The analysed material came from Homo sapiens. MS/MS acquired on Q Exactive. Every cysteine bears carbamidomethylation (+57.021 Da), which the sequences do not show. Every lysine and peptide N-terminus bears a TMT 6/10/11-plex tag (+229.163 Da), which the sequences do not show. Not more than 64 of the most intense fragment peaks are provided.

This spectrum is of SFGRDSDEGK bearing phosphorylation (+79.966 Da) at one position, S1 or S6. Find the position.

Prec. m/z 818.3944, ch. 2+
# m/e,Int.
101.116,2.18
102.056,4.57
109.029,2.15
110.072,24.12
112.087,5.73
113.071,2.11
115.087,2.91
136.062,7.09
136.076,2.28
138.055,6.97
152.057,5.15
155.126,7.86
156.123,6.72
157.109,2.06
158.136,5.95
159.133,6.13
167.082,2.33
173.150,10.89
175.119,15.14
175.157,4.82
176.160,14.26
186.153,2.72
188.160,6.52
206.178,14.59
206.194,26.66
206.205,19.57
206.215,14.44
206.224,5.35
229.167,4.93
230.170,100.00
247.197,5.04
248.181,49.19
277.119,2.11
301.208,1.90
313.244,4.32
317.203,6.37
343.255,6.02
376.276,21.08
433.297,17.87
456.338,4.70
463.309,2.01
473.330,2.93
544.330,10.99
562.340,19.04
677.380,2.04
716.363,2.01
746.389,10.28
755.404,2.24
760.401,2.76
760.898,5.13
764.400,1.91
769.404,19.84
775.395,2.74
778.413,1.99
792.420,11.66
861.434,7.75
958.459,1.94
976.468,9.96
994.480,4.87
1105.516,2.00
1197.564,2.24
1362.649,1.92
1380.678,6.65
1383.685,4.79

The residue carrying it is S6: SFGRDS[+79.9663]DEGK. Evidence: b(1) at 317.203 and b(5) at 792.420. Fits S6. Does not fit S1.

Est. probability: 0.99
Peak identities:
102.06: imm. E
112.09: imm. R-NH3
230.17: cleaved tag
317.20: b(1)
376.28: y(1)
433.30: y(2)
544.33: y(3)-H2O
562.34: y(3)
746.39: y(5)-H3PO4
769.40: prec-H3PO4++
775.40: b(5)-NH3
792.42: b(5)
861.43: b(6)-H3PO4
976.47: b(7)-H3PO4
1105.52: b(8)-H3PO4